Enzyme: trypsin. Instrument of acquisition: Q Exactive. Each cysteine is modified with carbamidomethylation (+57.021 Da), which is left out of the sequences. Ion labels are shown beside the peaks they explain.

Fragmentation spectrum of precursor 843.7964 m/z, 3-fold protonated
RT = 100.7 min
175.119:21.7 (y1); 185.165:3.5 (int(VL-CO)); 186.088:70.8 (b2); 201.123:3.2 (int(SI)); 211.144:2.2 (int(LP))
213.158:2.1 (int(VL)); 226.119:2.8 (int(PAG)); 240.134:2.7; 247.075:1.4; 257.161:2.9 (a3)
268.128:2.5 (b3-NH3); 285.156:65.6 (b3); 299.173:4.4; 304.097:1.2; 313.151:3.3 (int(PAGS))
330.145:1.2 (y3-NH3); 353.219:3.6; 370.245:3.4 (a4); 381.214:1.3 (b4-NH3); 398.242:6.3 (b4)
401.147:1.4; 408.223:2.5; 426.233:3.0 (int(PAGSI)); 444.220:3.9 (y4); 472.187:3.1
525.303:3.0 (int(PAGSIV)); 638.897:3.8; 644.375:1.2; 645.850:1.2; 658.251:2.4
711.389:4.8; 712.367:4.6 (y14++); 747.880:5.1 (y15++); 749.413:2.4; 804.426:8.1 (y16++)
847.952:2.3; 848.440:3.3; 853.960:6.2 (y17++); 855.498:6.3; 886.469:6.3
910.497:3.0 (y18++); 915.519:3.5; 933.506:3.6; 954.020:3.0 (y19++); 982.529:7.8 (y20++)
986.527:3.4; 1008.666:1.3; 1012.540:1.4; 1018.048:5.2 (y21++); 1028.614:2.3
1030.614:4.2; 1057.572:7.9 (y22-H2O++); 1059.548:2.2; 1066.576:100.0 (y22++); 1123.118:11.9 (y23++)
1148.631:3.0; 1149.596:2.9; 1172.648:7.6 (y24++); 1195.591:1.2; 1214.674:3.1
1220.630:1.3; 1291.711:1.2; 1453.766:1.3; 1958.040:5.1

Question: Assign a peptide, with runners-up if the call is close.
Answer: GQVLPAGSIVLAGAATAAHMLRPGDR (99%)

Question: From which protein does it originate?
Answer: 4-oxalocrotonate decarboxylase (MXAN_0925, Q1DDT7), residues 220 to 245.

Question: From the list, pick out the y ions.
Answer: y1, y4, y14, y15, y16, y17, y18, y19, y20, y21, y22, y23 and y24.

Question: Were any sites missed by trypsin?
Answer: None.